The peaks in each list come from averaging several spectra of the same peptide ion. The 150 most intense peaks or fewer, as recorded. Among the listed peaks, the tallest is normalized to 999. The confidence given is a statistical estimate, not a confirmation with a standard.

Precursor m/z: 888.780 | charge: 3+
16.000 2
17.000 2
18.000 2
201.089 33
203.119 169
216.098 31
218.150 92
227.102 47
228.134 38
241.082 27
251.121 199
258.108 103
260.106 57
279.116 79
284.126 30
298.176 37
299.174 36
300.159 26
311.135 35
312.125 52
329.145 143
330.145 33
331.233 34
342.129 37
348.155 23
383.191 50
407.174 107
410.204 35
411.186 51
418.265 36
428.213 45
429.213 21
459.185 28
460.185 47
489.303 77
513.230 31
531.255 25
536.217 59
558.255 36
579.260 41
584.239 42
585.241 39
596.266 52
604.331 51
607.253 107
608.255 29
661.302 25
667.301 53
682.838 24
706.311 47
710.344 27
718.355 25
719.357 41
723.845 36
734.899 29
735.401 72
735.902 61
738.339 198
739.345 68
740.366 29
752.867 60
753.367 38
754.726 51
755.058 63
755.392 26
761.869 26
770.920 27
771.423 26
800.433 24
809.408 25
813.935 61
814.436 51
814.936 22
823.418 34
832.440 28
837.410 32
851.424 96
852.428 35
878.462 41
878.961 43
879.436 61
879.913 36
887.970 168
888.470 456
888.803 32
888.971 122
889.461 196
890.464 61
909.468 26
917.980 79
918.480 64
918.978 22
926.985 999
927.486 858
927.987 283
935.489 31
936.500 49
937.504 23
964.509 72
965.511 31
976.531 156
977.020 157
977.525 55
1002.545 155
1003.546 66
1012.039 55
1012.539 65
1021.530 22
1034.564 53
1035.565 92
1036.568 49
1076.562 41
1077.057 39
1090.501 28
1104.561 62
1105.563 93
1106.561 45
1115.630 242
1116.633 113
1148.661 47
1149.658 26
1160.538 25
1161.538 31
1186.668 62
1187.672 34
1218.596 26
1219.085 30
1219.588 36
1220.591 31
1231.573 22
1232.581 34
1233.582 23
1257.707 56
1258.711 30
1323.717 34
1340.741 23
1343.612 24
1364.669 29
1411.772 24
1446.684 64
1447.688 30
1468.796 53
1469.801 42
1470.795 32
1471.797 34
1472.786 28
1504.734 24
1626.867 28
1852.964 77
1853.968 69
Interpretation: FMQEAVPEGTGA(me3)M(ox)AAIIGLDDASIAK
Confidence: 98%
Modified residues: trimethylation on A12 and oxidation on M13
Intensity explained: 22%
Order not shown by the fragments: F1-M2, V6-M13, I17-G18, A25-K26
Ions assigned: 218.150 -> y2, 331.233 -> y3, 418.265 -> y4, 489.303 -> y5, 604.331 -> y6, 719.357 -> y7, 832.440 -> y8, 1002.545 -> y10, 1115.630 -> y11, 1186.668 -> y12, 1257.707 -> y13, 279.116 -> b2, 407.174 -> b3, 536.217 -> b4, 607.253 -> b5, 1340.741 -> y14-CH4SO, 1343.612 -> b13-CH4SO, 251.121 -> a2, 579.260 -> a5, 216.098 -> internal-GTG, 284.126 -> internal-PEG, 300.159 -> internal-EAV, 311.135 -> internal-QEA-H2O, 329.145 -> internal-QEA, 383.191 -> internal-VPEG, 428.213 -> internal-QEAV, 460.185 -> internal-MQEA, 330.145 -> internal-QEA iso1, 429.213 -> internal-QEAV iso1, 608.255 -> b5 iso1, 1003.546 -> y10 iso1, 1116.633 -> y11 iso1, 1187.672 -> y12 iso1, 1258.711 -> y13 iso1

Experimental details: Taxonomy: Escherichia coli. How were the ions fragmented? By HCD.